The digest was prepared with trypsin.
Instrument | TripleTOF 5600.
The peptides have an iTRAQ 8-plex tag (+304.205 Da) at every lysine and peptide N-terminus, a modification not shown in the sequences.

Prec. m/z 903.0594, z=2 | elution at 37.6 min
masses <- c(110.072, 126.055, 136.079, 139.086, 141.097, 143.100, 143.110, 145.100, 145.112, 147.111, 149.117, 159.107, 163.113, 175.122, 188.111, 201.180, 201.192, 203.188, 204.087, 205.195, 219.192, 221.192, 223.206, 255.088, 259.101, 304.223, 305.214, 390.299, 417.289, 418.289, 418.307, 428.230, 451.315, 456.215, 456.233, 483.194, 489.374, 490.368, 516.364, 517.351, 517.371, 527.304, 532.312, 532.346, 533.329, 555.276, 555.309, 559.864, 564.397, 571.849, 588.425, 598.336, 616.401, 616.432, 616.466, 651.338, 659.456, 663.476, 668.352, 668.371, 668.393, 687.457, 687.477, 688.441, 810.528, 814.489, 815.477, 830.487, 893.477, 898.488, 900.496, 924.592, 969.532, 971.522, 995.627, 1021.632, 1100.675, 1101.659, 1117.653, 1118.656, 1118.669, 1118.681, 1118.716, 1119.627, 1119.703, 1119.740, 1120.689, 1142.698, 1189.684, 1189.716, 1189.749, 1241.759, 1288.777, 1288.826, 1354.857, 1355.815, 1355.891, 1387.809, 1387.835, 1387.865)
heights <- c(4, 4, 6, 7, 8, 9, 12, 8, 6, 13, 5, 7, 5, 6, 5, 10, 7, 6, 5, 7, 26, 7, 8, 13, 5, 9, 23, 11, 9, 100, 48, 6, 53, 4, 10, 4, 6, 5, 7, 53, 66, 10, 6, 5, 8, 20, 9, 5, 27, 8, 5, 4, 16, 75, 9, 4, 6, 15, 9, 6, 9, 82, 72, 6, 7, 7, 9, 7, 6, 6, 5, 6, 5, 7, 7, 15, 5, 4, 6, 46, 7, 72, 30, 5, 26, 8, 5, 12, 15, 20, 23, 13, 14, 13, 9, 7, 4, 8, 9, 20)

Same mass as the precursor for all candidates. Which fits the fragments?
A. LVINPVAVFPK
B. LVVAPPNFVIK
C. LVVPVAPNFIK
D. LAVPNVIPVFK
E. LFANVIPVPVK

Answer B: LVVAPPNFVIK.

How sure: 0.99
Peak annotations: 451.315 (y1), 564.397 (y2), 663.476 (y3), 810.528 (y4), 924.592 (y5), 1021.632 (y6), 1118.681 (y7), 1189.716 (y8), 1288.777 (y9), 1387.865 (y10), 418.289 (b1), 517.371 (b2), 616.432 (b3), 687.477 (b4), 995.627 (b7), 1142.698 (b8), 1241.759 (b9), 1354.857 (b10), 1101.659 (y7-NH3), 390.299 (a1), 489.374 (a2), 305.214 (cleaved tag)